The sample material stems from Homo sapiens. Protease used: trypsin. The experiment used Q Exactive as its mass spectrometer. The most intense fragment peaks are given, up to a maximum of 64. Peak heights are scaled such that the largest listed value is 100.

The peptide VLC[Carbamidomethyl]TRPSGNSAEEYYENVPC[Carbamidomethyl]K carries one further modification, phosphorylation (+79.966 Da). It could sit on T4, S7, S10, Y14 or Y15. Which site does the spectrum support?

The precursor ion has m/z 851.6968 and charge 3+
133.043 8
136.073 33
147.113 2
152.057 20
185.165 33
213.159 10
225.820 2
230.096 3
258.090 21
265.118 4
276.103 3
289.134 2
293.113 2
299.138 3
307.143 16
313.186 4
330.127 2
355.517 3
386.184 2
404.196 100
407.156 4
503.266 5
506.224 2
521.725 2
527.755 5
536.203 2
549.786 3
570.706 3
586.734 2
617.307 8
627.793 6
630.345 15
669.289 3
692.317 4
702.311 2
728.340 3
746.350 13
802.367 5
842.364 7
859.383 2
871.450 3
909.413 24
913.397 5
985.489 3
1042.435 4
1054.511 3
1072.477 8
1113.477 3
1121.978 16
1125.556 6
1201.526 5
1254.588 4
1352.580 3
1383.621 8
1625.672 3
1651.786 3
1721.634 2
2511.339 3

b8+ at 871.450 and b9+ at 985.489 can be explained by S10 but not by S7. Evidence: y8+ at 1072.477, y9+ at 1201.526 and b12+ at 1352.580. Fits S10. Does not fit Y14. With the modification on S10 there is a fit to y7+ at 909.413, y8+ at 1072.477 and y9+ at 1201.526; with it on Y15 there is not. With the modification at S10, the peptide reads VLC[Carbamidomethyl]TRPSGNS[Phospho]AEEYYENVPC[Carbamidomethyl]K.

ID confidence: 0.99
Fragment matches: imm C(cam) at 133.043 | imm Y at 136.073 | y1+ at 147.113 | a2+ at 185.165 | b2+ at 213.159 | PC[Carbamidomethyl]-CO internal at 230.096 | PC[Carbamidomethyl] internal at 258.090 | EY-CO internal at 265.118 | y2-H2O+ at 289.134 | EY internal at 293.113 | y2+ at 307.143 | y3-H2O+ at 386.184 | y3+ at 404.196 | YEN internal at 407.156 | y4+ at 503.266 | YENV internal at 506.224 | b10-H3PO4++ at 527.755 | y5+ at 617.307 | b12-H3PO4++ at 627.793 | b5+ at 630.345 | b13-H3PO4++ at 692.317 | y6-H2O+ at 728.340 | y6+ at 746.350 | b8+ at 871.450 | y7+ at 909.413 | y16-H3PO4++ at 913.397 | b9+ at 985.489 | b10-H3PO4+ at 1054.511 | y8+ at 1072.477 | y19-H3PO4++ at 1121.978 | b11-H3PO4+ at 1125.556 | y9+ at 1201.526 | b12-H3PO4+ at 1254.588 | b12+ at 1352.580 | b13-H3PO4+ at 1383.621